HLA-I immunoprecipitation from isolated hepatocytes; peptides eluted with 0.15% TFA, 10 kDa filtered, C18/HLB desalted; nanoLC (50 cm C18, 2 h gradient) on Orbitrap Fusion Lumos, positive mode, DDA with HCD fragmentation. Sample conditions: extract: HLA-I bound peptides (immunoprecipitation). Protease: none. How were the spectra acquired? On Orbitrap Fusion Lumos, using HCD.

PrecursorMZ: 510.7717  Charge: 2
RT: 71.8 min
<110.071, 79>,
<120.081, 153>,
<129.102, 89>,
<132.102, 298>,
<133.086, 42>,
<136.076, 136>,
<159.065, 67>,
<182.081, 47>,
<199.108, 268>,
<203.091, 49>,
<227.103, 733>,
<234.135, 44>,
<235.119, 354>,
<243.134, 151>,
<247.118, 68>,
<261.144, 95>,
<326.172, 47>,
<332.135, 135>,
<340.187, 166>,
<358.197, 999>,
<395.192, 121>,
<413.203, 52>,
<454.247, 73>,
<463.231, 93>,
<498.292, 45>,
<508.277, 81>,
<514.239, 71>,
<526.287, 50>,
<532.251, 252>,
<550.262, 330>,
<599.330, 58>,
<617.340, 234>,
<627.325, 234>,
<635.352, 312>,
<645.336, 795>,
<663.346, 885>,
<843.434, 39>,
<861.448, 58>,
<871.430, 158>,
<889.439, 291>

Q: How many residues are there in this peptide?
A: Length: 9 residues.

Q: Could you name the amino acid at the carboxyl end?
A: L/I = leucine or isoleucine.

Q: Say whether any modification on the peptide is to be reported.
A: No, there is none to report.

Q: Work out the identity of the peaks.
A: y1 +L = 132.102 | y2 +E = 261.144 | y3 +P = 358.197 | b2 +HP = 235.119 | b4 +DL = 463.231 | b5 +S = 550.262 | b6 +I = 663.346 | b8 +PE = 889.439 | y2-H2O = 243.134 | y3-H2O = 340.187 | b3-H2O = 332.135 | b5-H2O = 532.251 | b6-H2O = 645.336 | b8-H2O = 871.430 | a6 = 635.352 | a8 = 861.448 | internal PE-CO = 199.108 | internal PE = 227.103 | internal PDL = 326.172 | internal PDLS = 413.203 | internal PDLSI = 526.287 | immonium H = 110.071

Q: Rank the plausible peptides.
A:
1) HPDLSIPEL - very high, 99%

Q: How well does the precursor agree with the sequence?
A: The calculated m/z equals 510.7717; accordingly, the error equals +0.1 ppm.

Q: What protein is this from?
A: Afamin (AFM, P43652), residues 362 to 370.